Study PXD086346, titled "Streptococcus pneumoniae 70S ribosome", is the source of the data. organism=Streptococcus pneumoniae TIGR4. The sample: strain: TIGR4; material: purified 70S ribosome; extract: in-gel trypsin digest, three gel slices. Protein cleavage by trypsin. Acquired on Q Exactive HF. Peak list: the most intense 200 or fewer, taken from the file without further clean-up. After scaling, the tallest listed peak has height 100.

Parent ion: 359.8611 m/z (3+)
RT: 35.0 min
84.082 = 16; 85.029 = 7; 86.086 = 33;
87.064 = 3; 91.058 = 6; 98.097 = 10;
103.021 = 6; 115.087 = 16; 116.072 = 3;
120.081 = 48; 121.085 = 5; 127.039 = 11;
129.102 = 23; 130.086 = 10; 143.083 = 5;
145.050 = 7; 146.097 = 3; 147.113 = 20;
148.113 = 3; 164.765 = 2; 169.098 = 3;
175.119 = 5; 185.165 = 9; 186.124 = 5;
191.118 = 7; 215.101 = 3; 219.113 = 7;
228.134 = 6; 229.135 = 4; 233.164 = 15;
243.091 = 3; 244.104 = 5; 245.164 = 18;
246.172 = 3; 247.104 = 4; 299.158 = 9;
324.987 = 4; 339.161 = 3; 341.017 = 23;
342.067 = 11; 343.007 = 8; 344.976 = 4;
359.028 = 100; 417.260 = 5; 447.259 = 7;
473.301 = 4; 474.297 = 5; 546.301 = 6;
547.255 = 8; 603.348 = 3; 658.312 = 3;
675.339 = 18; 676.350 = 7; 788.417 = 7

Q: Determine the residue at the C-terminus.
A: K (lysine).

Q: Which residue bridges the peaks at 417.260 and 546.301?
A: The interval measures 129.041 and matches glutamate (E), residue mass 129.043.

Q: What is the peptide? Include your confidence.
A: AAFIEENRK 0.99

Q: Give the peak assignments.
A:
84.082 imm. K-NH3
115.087 a2
120.081 imm. F
121.085 imm. F+i
129.102 y1-H2O
130.086 y1-NH3
143.083 b2
147.113 y1
417.260 y3
546.301 y4
658.312 y5-NH3
675.339 y5
788.417 y6

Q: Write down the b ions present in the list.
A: b2.

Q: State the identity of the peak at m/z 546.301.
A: The ion at m/z 546.301 is y4, corresponding to the last 4 residues (ENRK), charge 1+.

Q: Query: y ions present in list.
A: y1, y3, y4, y5 and y6.